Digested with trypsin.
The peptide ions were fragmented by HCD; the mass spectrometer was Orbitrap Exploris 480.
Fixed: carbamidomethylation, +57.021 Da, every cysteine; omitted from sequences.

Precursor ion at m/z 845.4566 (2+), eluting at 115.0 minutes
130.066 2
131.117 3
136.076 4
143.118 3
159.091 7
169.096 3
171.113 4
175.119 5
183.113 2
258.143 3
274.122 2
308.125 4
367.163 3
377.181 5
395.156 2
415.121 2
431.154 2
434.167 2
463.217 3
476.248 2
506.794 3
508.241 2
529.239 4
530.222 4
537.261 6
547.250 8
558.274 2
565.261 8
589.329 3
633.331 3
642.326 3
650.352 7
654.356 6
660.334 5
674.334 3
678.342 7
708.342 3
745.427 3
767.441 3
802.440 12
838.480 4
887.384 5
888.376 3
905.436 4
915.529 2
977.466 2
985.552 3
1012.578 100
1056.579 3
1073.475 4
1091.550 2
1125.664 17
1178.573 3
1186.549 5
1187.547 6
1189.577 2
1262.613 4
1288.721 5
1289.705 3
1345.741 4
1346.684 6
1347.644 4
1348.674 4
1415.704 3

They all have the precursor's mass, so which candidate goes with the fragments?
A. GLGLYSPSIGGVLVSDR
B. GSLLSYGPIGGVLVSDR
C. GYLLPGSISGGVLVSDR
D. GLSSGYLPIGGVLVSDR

Candidate D, GLSSGYLPIGGVLVSDR. A count of matched b and y ions gives 8 for A, 11 for B, 6 for C and 16 for D.

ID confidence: very likely, 90%
Labelled peaks: 1012.578 [y10+]; 1125.664 [y11+]; 802.440 [y8+]; 547.250 [b6-H2O+]; 565.261 [b6+]; 678.342 [b7+]; 650.352 [a7+]; 175.119 [y1+]; 1288.721 [y12+]; 660.334 [b7-H2O+]; 377.181 [y3+]; 1345.741 [y13+]; 136.076 [immonium Y]; 171.113 [b2+]; 308.125 [int SGY]; 143.118 [a2+]; 506.794 [y10++]; 258.143 [b3+]; 745.427 [y7+]; 589.329 [y5+]; 915.529 [y9+]; 476.248 [y4+]; 395.156 [int SSGY]
Further peaks fit a co-eluting peptide: LCPDM[Oxidation]AFAIGPLPDR (2+, m/z 844.91): 274.122 [b2+]; 654.356 [y6+]; 767.441 [y7+]; 838.480 [y8+]; 985.552 [y9+]; 1056.579 [y10+]; 1415.704 [y13+]